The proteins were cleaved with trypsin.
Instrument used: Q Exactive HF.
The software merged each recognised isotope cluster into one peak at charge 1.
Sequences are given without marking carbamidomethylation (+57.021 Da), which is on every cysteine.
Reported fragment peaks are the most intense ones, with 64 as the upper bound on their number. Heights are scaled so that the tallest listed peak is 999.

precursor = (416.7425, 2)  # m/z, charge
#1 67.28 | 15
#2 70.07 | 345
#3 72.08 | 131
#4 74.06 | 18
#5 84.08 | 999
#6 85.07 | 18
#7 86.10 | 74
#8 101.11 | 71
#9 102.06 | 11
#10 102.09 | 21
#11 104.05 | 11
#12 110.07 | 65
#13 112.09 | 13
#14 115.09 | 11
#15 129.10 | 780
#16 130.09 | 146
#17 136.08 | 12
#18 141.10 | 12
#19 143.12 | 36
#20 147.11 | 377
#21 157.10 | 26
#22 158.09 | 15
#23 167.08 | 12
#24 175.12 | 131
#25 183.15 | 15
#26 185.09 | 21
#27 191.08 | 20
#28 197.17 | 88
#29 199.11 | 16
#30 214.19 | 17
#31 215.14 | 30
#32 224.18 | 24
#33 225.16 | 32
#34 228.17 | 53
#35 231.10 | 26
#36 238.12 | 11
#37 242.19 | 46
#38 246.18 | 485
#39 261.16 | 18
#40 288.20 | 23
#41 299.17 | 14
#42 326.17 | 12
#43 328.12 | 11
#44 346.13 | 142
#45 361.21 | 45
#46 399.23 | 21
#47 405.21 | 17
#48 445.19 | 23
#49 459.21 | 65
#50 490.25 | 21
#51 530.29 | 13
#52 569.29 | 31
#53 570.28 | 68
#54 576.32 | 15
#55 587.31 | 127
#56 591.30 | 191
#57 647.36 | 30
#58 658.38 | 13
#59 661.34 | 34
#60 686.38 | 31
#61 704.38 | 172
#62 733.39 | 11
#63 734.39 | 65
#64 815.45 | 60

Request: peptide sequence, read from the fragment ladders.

The precursor at m/z 416.7425, charge 2+, has a neutral mass of 831.470 Da.

y ions read from the C-terminal end; the starting point is water plus a proton (19.018):
y1 147.11: +128.09 = K
y2 246.18: +99.07 = V
y3 361.21: +115.03 = D
y4 490.25: +129.04 = E
y5 591.30: +101.05 = T
y6 704.38: +113.08 = L/I
Gap between the last y ion and the whole peptide (MH+): 128.10 = K

b series from the N-terminal end, starting value H+ (1.007):
b2 242.19: +241.18 = a gap, perhaps K + L/I
b? 587.31: +345.12 = unidentified residues
b? 686.38: +99.07 = V
Last b ion to whole peptide (MH+, less water): 128.09 = K

The match is the peptide KLTEDVK. Its calculated mass is 831.470 Da. Caveat: nothing in these steps tells L from I.

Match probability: 99%
Fragment annotation:
* 72.08 = imm(V)
* 74.06 = imm(T)
* 84.08 = imm(K-NH3)
* 86.10 = imm(L/I)
* 101.11 = a1
* 102.06 = imm(E)
* 129.10 = y1-H2O
* 130.09 = y1-NH3
* 147.11 = y1
* 214.19 = a2
* 224.18 = b2-H2O
* 225.16 = b2-NH3
* 228.17 = y2-H2O
* 242.19 = b2
* 246.18 = y2
* 328.12 = internal TED-H2O
* 346.13 = internal TED
* 361.21 = y3
* 445.19 = internal TEDV
* 459.21 = internal LTED
* 490.25 = y4
* 569.29 = b5-H2O
* 570.28 = b5-NH3
* 587.31 = b5
* 591.30 = y5
* 658.38 = a6
* 686.38 = b6
* 704.38 = y6